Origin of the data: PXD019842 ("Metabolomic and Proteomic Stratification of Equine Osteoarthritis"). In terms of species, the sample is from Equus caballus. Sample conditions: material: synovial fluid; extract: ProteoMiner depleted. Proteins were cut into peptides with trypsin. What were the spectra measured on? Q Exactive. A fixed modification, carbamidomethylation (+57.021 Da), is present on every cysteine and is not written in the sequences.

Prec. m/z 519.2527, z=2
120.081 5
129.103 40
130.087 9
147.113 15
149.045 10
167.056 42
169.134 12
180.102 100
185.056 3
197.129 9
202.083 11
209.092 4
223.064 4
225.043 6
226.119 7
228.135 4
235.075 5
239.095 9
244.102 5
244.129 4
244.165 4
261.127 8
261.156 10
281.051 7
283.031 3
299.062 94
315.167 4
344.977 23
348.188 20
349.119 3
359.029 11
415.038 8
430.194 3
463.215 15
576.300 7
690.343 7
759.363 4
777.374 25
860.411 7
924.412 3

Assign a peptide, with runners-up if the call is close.
LM(ox)SNLDSNK - 0.99

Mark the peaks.
| m/z | ion |
|---|---|
| 147.11 | y(1) |
| 261.16 | y(2) |
| 348.19 | y(3) |
| 463.22 | y(4) |
| 576.30 | y(5) |
| 690.34 | y(6) |
| 777.37 | y(7) |
| 924.41 | y(8) |
| 261.13 | b(2) |
| 129.10 | y(1)-H2O |
| 130.09 | y(1)-NH3 |
| 244.13 | y(2)-NH3 |
| 759.36 | y(7)-H2O |
| 860.41 | y(8)-CH4SO |
| 197.13 | b(2)-CH4SO |
| 315.17 | int SNL |
| 349.12 | int M(ox)SN |
| 430.19 | int SNLD |

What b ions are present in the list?
b2.

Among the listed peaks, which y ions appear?
y1, y2, y3, y4, y5, y6, y7 and y8.

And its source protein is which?
Protein S100 (S100A4, F6UF75), residues 58 to 66.

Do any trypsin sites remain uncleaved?
Missed sites: 0.